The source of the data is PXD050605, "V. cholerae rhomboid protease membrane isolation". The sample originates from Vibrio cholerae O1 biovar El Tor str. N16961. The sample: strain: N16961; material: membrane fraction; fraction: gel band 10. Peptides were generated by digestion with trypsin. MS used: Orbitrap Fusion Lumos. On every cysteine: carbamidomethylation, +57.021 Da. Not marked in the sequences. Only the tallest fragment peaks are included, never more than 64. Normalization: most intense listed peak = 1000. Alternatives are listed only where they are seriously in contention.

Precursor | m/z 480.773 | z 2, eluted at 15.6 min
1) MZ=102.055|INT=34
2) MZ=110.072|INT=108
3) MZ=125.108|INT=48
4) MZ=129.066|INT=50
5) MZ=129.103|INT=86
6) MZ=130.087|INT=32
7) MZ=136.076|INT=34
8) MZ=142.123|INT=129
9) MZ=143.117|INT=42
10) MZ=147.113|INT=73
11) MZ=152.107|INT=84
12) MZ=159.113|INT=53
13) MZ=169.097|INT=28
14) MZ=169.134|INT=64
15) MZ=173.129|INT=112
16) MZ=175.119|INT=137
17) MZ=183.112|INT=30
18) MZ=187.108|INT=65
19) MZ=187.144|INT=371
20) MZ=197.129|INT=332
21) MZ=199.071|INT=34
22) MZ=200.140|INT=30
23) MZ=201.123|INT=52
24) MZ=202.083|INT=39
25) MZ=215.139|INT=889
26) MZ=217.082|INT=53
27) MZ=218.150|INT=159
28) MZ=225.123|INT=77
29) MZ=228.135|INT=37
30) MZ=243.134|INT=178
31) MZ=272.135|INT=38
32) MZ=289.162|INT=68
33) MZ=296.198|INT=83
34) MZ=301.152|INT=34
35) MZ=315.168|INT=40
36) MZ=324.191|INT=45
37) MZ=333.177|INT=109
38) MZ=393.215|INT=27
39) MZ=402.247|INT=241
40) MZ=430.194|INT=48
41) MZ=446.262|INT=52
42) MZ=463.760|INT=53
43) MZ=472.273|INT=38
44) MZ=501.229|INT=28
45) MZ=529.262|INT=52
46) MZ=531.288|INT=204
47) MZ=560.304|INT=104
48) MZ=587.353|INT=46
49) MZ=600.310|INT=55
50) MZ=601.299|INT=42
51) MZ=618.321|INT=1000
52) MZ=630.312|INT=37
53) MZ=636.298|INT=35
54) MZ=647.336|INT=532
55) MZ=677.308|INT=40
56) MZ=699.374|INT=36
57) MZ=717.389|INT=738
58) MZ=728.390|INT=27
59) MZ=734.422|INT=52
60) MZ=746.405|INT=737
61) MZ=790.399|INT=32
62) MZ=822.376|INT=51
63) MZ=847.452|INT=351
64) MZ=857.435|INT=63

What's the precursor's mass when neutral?
Using (m/z − 1.00728) × 2, the mass is 959.531 Da.

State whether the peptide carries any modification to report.
No, none.

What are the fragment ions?
147.113 -> y1 | 218.150 -> y2 | 333.177 -> y3 | 446.262 -> y4 | 560.304 -> y5 | 647.336 -> y6 | 746.405 -> y7 | 847.452 -> y8 | 215.139 -> b2 | 129.103 -> y1-H2O | 130.087 -> y1-NH3 | 200.140 -> y2-H2O | 201.123 -> y2-NH3 | 315.168 -> y3-H2O | 630.312 -> y6-NH3 | 728.390 -> y7-H2O | 197.129 -> b2-H2O | 296.198 -> b3-H2O | 187.144 -> a2 | 159.113 -> internal VS-CO | 169.097 -> internal VS-H2O | 187.108 -> internal VS | 202.083 -> internal SN | 228.135 -> internal NL | 301.152 -> internal VSN | 430.194 -> internal SNLD

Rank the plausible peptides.
LTVSNLDAK, 99%
Apparently also in the isolation window: EIVSELNR/2 at m/z 480.26, with 175.119 -> y1 | 243.134 -> b2 | 289.162 -> y2 | 402.247 -> y3 | 531.288 -> y4 | 618.321 -> y5 | 717.389 -> y6